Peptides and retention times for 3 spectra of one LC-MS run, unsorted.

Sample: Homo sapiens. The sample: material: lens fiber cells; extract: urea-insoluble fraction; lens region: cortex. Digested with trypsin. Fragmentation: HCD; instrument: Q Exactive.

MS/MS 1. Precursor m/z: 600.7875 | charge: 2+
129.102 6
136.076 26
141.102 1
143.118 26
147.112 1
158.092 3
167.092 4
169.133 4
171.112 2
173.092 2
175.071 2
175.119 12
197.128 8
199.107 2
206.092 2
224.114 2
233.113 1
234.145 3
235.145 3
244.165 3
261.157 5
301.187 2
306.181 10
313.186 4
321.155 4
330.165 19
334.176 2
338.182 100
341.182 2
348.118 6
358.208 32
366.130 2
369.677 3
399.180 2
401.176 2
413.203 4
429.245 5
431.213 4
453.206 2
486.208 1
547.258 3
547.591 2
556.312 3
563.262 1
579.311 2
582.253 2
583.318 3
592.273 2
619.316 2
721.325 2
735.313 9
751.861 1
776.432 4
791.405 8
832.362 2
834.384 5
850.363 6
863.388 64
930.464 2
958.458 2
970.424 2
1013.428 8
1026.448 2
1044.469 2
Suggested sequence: (cam)-LYEREDYR - high
Ion assignments: 175.119 (y1), 338.182 (y2), 453.206 (y3), 582.253 (y4), 369.677 (y5^2), 171.112 (b1), 334.176 (b2), 619.316 (b4), 863.388 (b6), 1026.448 (b7), 158.092 (y1-NH3), 321.155 (y2-NH3), 721.325 (y5-NH3), 850.363 (y6-NH3), 1013.428 (y7-NH3), 143.118 (a1), 306.181 (a2), 592.273 (precursor-NH3^2), 401.176 (internal-RED), 136.076 (immonium Y)
Retention time: 24.4 min

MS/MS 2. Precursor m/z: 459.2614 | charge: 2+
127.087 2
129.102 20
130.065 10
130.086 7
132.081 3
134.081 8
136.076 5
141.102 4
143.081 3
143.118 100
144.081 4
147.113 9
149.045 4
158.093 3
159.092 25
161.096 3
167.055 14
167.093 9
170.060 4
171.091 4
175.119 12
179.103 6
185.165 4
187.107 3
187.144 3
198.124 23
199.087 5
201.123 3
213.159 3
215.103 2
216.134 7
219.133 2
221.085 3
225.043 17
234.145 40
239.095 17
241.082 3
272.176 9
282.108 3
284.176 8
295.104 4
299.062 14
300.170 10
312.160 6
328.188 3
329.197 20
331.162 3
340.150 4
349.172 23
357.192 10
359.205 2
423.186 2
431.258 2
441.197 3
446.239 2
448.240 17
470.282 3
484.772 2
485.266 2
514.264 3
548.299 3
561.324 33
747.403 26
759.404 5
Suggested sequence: (cam)-IWLVDSK - high
Ion assignments: 147.113 (y1), 234.145 (y2), 349.172 (y3), 448.240 (y4), 561.324 (y5), 747.403 (y6), 357.192 (b2), 129.102 (y1-H2O), 130.086 (y1-NH3), 216.134 (y2-H2O), 331.162 (y3-H2O), 143.118 (a1), 329.197 (a2), 185.165 (internal-LV-CO), 187.107 (internal-VD-CO), 213.159 (internal-LV), 215.103 (internal-VD), 272.176 (internal-WL-CO), 300.170 (internal-WL), 328.188 (internal-LVD), 514.264 (internal-WLVD), 159.092 (immonium W)
Retention time: 42.4 min

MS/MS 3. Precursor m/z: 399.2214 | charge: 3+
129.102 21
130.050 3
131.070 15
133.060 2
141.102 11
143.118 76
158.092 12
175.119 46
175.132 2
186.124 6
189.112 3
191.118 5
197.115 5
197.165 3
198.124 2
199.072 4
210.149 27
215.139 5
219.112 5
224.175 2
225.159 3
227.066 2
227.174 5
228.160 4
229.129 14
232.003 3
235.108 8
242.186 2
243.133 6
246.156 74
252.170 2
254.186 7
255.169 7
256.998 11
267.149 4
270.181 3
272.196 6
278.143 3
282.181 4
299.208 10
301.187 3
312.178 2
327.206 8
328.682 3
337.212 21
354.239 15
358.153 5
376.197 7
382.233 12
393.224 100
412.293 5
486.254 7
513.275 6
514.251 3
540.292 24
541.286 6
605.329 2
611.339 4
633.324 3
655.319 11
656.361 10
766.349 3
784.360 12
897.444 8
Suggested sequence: (cam)-LKLEDFFAR - high
Ion assignments: 175.119 (y1), 246.156 (y2), 393.224 (y3), 197.115 (y3^2), 540.292 (y4), 655.319 (y5), 784.360 (y6), 897.444 (y7), 513.275 (y8^2), 299.208 (b2), 412.293 (b3), 656.361 (b5), 328.682 (b5^2), 158.092 (y1-NH3), 229.129 (y2-NH3), 376.197 (y3-NH3), 766.349 (y6-H2O), 282.181 (b2-NH3), 141.102 (b2-H2O^2), 143.118 (a1), 191.118 (internal-FA-CO), 215.139 (internal-LE-CO), 219.112 (internal-FA), 242.186 (internal-KL), 243.133 (internal-LE), 486.254 (internal-KLED)
Retention time: 52.3 min